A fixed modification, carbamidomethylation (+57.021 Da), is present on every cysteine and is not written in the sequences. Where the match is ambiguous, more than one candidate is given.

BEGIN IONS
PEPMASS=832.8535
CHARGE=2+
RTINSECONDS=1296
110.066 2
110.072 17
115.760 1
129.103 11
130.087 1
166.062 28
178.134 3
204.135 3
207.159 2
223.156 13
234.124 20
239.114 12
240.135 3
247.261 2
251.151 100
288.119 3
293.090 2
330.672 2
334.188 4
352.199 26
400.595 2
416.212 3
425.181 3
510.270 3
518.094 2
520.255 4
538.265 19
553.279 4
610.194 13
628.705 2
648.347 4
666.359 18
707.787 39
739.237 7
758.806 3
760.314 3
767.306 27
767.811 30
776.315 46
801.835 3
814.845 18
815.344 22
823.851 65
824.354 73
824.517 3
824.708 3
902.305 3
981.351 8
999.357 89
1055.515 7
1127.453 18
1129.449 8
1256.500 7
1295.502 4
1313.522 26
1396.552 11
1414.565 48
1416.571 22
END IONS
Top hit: IHTGEKPYECN(deam)RC [probable]
PTMs: deamidation on N11; Calculated monoisotopic mass: 1663.7083 Da; Error: -9.5 ppm; Explained intensity: 79%; Backbone bonds with an ion: 9 of 12
Assigned peaks:
739.237	y5
902.305	y6
999.357	y7
1127.453	y8
1256.500	y9
1313.522	y10
1414.565	y11
707.787	y11 2+
776.315	y12 2+
251.151	b2
352.199	b3
538.265	b5
666.359	b6
1055.515	b9
981.351	y7-H2O
1295.502	y10-H2O
1396.552	y11-H2O
767.306	y12-H2O 2+
767.811	y12-NH3 2+
334.188	b3-H2O
520.255	b5-H2O
648.347	b6-H2O
223.156	a2
823.851	precursor-H2O 2+
824.354	precursor-NH3 2+
239.114	internal HT
288.119	internal TGE
416.212	internal TGEK
110.072	imm H

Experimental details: Origin (species): Homo sapiens. How were the ions fragmented? By HCD.